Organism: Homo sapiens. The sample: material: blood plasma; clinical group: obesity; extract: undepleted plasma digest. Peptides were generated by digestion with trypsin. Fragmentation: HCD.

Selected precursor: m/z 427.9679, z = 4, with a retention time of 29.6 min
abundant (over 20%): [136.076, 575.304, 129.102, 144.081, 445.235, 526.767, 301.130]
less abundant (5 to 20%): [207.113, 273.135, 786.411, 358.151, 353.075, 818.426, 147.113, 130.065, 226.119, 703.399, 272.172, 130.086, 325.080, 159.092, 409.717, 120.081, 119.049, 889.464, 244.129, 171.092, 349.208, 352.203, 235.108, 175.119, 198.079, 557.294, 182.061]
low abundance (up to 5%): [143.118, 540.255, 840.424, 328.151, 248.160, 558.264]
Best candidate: NWGLSVYADKPETTK
Confidence in the match: 99%
Modified residues: none
Error: -2.5 ppm
Cleavages seen: 11 of 14
Precursor neutral mass: 1707.842 Da
Residues whose order the peaks leave open: N1-W2, L4-S5, P11-E12
Annotation:
| m/z | ion |
|---|---|
| 129.10 | y1-H2O |
| 130.09 | y1-NH3 |
| 136.08 | imm. Y |
| 147.11 | y1 |
| 159.09 | imm. W |
| 207.11 | int(YA-CO) |
| 235.11 | int(YA) |
| 244.13 | int(DK) |
| 248.16 | y2 |
| 273.14 | a2 |
| 301.13 | b2 |
| 328.15 | int(PET) |
| 349.21 | y3 |
| 352.20 | y6^2 |
| 358.15 | b3 |
| 409.72 | y7^2 |
| 445.24 | y8^2 |
| 526.77 | y9^2 |
| 540.26 | b5-H2O |
| 557.29 | y5-H2O |
| 558.26 | b5 |
| 575.30 | y5 |
| 703.40 | y6 |
| 818.43 | y7 |
| 889.46 | y8 |